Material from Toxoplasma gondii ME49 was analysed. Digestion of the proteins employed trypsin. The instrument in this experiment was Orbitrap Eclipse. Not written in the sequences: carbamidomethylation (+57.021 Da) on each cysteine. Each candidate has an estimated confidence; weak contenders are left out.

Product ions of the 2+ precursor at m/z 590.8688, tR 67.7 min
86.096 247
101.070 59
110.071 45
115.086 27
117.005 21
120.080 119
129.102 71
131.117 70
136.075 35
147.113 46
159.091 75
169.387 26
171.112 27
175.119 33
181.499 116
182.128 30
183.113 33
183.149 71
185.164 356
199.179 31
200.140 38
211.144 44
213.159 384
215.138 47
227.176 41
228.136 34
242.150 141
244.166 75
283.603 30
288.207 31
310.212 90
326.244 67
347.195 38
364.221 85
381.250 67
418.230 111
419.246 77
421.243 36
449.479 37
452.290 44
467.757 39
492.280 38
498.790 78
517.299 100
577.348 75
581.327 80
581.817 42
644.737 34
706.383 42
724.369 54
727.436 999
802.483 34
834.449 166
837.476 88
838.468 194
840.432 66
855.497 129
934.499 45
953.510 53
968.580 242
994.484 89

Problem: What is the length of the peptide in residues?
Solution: 11 residues in total.

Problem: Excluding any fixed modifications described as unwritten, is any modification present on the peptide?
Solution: No modification to report.

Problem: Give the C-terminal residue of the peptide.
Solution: Lysine (K).

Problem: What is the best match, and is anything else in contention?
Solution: VLLQPLVAAEK
Est. probability: 0.99

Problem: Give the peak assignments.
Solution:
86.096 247 Imm-L/I
101.070 59 Imm-Q
110.071 45 ?
115.086 27 ?
117.005 21 ?
120.080 119 ?
129.102 71 y1-H2O
131.117 70 ?
136.075 35 ?
147.113 46 y1
159.091 75 ?
169.387 26 ?
171.112 27 internal VA
175.119 33 ?
181.499 116 ?
182.128 30 ?
183.113 33 ?
183.149 71 internal PL-CO
185.164 356 a2
199.179 31 internal LL-CO
200.140 38 ?
211.144 44 internal PL
213.159 384 b2
215.138 47 ?
227.176 41 internal LL
228.136 34 ?
242.150 141 internal LQ
244.166 75 ?
283.603 30 ?
288.207 31 ?
310.212 90 internal PLV
326.244 67 b3
347.195 38 y3
364.221 85 y7^2
381.250 67 internal PLVA
418.230 111 y4
419.246 77 y8-H2O^2
421.243 36 ?
449.479 37 ?
452.290 44 internal LLQP
467.757 39 ?
492.280 38 ?
498.790 78 ?
517.299 100 y5
577.348 75 ?
581.327 80 internal PLVAAE
581.817 42 ?
644.737 34 ?
706.383 42 ?
724.369 54 ?
727.436 999 y7
802.483 34 ?
834.449 166 ?
837.476 88 y8-H2O
838.468 194 y8-NH3
840.432 66 ?
855.497 129 y8
934.499 45 ?
953.510 53 ?
968.580 242 y9
994.484 89 ?

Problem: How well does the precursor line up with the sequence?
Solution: theoretical_mz=590.8686; error=+0.3 ppm.